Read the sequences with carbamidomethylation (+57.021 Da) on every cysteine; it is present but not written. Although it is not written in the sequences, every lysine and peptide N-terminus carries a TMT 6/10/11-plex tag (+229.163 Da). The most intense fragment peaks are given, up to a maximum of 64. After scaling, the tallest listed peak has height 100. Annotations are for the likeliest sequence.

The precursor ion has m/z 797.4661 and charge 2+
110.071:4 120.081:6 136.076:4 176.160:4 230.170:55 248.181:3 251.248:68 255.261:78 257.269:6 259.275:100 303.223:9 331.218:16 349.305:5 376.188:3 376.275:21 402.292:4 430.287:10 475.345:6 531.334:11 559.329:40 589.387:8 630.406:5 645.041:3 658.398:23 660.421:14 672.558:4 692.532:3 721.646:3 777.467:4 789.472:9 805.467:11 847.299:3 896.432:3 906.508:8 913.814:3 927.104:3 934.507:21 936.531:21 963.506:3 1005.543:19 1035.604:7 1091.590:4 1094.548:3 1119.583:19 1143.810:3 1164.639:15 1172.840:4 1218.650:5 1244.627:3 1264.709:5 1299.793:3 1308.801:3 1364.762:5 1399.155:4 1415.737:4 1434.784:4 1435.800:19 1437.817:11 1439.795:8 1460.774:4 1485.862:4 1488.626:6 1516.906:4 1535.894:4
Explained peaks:
* 376.28 = y1
* 475.35 = y2
* 589.39 = y3
* 660.42 = y4
* 789.47 = y5
* 936.53 = y6
* 1035.60 = y7
* 1164.64 = y8
* 331.22 = b1
* 430.29 = b2
* 559.33 = b3
* 658.40 = b4
* 805.47 = b5
* 934.51 = b6
* 1005.54 = b7
* 1119.58 = b8
* 1218.65 = b9
* 303.22 = a1
* 402.29 = a2
* 531.33 = a3
* 630.41 = a4
* 777.47 = a5
* 906.51 = a6
* 1091.59 = a8
* 376.19 = EVF internal
* 120.08 = Imm-F
* 230.17 = intact tag
Rank 1: TVEVFEANVK
Match confidence: 99%
Competing matches: none
Molecular formula: C67[13C]8H122N14[15N]2O21
Calculated monoisotopic mass: 1592.9180 Da
Precursor error: -0.2 ppm
Taxon: Mytilus galloprovincialis
Neutral mass: 1592.918 Da
Order not shown by the fragments: none

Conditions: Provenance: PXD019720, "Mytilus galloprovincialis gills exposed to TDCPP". organism=Mytilus galloprovincialis. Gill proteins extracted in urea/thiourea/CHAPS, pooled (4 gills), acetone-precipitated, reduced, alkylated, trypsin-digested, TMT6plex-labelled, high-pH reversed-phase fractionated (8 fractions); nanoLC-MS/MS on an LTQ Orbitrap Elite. Recorded for this sample: run type: fraction series; material: gills; mixed conditions: control, solvent control (acetone) and TDCPP 10 µg/L at 7 and 28 days; extract: high pH reversed-phase peptide fraction; fraction: fraction 4. Enzyme: trypsin. The spectra were recorded on LTQ Orbitrap Elite.